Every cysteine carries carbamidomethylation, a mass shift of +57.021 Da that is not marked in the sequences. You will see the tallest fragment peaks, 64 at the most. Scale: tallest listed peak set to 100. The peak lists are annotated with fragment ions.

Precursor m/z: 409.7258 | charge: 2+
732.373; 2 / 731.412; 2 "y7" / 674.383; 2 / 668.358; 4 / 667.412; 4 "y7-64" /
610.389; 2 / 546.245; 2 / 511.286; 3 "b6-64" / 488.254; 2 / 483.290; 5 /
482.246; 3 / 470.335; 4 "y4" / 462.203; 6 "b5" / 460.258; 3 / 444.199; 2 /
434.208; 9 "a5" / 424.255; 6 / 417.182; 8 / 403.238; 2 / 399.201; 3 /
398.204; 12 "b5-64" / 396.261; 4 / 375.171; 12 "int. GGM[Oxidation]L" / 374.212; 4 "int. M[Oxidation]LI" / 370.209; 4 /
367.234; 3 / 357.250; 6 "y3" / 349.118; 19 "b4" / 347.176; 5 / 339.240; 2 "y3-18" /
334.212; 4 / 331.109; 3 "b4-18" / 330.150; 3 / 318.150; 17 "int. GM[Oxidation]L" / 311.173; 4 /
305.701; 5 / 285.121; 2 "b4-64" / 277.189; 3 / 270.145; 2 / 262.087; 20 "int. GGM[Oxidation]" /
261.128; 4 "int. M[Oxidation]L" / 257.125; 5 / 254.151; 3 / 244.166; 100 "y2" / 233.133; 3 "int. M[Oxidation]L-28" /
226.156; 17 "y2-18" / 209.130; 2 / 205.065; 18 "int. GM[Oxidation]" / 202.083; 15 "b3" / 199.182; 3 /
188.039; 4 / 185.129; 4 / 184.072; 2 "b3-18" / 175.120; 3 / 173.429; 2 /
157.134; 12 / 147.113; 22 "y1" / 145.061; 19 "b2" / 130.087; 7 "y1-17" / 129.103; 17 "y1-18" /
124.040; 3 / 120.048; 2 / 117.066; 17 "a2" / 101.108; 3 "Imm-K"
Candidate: SGGM[Oxidation]LIPK - 0.99
Precursor mass error: +0.3 ppm
Matched intensity: 74%
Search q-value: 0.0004
Protein match: UDP-N-acetylglucosamine 4,6-dehydratase (pseB, D5RFG3)
Taxon: Fusobacterium nucleatum
Residues whose order the peaks leave open: none

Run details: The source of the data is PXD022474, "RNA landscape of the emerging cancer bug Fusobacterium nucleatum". Taxon: Fusobacterium nucleatum subsp. nucleatum ATCC 23726. Conditions of this sample: strain: ATCC 23726. Peptides were produced with trypsin as the protease. Fragmentation was carried out by HCD, with Orbitrap Fusion as the instrument.